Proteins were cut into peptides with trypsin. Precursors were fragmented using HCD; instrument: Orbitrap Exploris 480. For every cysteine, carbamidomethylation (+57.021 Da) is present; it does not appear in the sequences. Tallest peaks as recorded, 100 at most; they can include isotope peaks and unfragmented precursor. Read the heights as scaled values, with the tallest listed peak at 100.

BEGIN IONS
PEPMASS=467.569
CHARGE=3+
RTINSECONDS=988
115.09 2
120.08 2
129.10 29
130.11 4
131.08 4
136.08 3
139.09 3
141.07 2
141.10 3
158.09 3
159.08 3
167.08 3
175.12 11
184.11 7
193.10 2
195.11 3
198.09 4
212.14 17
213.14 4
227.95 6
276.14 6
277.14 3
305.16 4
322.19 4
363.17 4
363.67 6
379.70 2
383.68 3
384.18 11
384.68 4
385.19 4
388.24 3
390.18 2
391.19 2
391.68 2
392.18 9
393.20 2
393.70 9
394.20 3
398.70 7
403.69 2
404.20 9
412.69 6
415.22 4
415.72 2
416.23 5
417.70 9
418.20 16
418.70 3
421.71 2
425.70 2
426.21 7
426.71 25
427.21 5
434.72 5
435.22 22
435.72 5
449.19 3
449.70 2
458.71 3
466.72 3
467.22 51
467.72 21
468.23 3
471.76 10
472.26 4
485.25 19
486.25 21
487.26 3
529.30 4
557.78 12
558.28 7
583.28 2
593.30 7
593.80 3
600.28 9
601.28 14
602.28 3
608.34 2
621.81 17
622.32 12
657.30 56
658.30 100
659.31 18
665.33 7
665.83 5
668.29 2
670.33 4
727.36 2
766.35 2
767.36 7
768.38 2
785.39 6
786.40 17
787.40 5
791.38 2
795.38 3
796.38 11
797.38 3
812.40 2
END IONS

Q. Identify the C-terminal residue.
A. Residue: arginine (R).

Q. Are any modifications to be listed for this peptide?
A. No, nothing to report.

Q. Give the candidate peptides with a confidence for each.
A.
- ASGAGDLAASPDRGR (secure)

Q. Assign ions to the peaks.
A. a_2 131.08; b_2-H2O 141.07; y_1-NH3 158.09; b_2 159.08; y_1 175.12; b_3-H2O 198.09; y_7++ 379.70; y_3 388.24; y_8++ 415.22; y_8++ 13C 415.72; y_9++ 471.76; y_9++ 13C 472.26; y_4-H2O 485.25; y_11++ 557.78; y_11++ 13C 558.28; y_12++ 593.30; y_12++ 13C 593.80; y_13++ 621.81; y_13++ 13C 622.32; y_14++ 665.33; y_14++ 13C 665.83; y_6-NH3 670.33; y_8-NH3 812.40

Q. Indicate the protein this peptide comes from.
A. Isoleucine--tRNA ligase, mitochondrial (Iars2, A0AAX6RWD2, Heterocephalus glaber), residues 36 to 50.

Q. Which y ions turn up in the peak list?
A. y1, y3, y7, y8, y9, y11, y12, y13 and y14.

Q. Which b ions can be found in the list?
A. b2.

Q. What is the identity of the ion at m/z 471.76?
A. The peak at m/z 471.76 is y_9++: the last 9 residues (LAASPDRGR), charge 2+.